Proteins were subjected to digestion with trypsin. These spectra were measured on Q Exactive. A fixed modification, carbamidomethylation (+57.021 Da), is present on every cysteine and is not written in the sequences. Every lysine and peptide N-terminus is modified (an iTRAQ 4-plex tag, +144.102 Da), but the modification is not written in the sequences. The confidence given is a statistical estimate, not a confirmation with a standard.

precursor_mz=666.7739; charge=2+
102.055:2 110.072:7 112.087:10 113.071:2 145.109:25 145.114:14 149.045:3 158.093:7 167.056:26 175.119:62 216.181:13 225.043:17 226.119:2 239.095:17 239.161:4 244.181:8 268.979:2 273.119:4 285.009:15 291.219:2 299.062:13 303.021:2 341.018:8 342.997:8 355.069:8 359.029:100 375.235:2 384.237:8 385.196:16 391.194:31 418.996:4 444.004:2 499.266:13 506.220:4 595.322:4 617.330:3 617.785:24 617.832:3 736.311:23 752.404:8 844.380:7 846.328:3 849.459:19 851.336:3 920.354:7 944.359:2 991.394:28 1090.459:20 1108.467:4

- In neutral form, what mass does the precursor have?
  From (m/z − 1.00728) × 2 we get 1331.533 Da.

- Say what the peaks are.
  102.055 → immonium E
112.087 → immonium R-NH3
145.109 → intact tag
158.093 → y(1)-NH3
175.119 → y(1)
216.181 → a(1)
244.181 → b(1)
273.119 → y(2)-NH3
384.237 → b(3)-H3PO4
391.194 → y(3)
499.266 → b(4)-H3PO4
506.220 → y(4)
617.785 → prec-H3PO4 2+
736.311 → y(6)
844.380 → b(7)-H3PO4
851.336 → y(7)
920.354 → y(8)-H3PO4
991.394 → y(9)-H3PO4

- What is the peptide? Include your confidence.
  1) VAS[+79.9663]DTEDTDR: 0.99

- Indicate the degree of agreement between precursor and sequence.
  Using the theoretical m/z of 666.7755, one obtains an error of -2.4 ppm.

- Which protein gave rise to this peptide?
  Arginine-glutamic acid dipeptide repeats protein (Rere, Q80TZ9), residues 654 to 663.

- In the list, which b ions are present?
  b1.